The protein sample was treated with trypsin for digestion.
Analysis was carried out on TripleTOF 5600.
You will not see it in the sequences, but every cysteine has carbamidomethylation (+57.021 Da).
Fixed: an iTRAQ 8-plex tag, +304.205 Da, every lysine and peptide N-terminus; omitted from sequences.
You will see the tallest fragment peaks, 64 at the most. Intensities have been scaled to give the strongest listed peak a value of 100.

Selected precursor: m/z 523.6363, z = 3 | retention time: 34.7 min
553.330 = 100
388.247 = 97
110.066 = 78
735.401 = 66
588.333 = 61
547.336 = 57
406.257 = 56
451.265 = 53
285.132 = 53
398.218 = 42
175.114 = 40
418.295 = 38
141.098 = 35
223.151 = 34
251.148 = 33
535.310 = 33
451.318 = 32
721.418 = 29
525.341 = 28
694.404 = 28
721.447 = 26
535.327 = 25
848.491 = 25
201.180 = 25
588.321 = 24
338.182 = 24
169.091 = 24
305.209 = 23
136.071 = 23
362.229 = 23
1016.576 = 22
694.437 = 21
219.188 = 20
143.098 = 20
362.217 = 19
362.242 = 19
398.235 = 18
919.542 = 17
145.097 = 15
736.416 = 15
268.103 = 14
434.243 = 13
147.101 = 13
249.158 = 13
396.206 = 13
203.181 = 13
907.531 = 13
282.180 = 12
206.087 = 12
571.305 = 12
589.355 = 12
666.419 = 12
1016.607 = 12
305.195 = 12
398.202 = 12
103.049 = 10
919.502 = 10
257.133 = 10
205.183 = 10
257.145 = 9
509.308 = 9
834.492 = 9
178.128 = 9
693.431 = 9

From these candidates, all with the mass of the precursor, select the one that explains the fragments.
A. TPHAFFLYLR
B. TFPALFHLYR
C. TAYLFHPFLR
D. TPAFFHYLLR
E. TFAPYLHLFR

TFPALFHLYR (B). Match counts for b and y ions: 2 for A, 11 for B, 1 for C, 3 for D and 5 for E.

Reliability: 0.99
Fragment matches: y2 (338.18) | y3 (451.27) | y4 (588.32) | y5 (735.40) | y6 (848.49) | y7 (919.50) | y8 (1016.58) | b1 (406.26) | b2 (553.33) | b4 (721.42) | b5 (834.49) | y3-NH3 (434.24) | y4-NH3 (571.31) | b2-H2O (535.31) | a2 (525.34) | int(PAL) (282.18) | int(LFH) (398.22)